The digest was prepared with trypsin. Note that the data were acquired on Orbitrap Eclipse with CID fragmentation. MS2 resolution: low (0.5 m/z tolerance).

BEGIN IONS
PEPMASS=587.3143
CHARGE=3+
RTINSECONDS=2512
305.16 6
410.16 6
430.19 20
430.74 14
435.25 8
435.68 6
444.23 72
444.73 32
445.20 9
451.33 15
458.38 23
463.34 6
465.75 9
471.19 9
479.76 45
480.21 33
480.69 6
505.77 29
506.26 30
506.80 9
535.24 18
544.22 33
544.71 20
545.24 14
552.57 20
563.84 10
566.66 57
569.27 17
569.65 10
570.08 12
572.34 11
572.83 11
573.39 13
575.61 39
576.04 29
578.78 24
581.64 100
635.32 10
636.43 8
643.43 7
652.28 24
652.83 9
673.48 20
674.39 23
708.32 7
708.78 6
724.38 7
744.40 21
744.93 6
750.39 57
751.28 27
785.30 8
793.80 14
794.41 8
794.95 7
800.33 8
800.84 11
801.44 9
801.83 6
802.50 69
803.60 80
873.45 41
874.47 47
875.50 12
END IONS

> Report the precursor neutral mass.
In daltons, 1758.921, from (m/z − 1.00728) × 3.

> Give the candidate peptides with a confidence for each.
(+304.21)-SATADHAETNLAVR, probability 99%

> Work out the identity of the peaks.
458.38 y4; 572.34 y5; 673.48 y6; 802.50 y7; 873.45 y8; 506.26 y9²⁺; 463.34 b2; 635.32 b4; 750.39 b5; 444.23 b6²⁺; 479.76 b7²⁺; 544.22 b8²⁺; 708.32 b11²⁺; 793.80 b13²⁺; 581.64 precursor-H2O³⁺; 751.28 b5 13C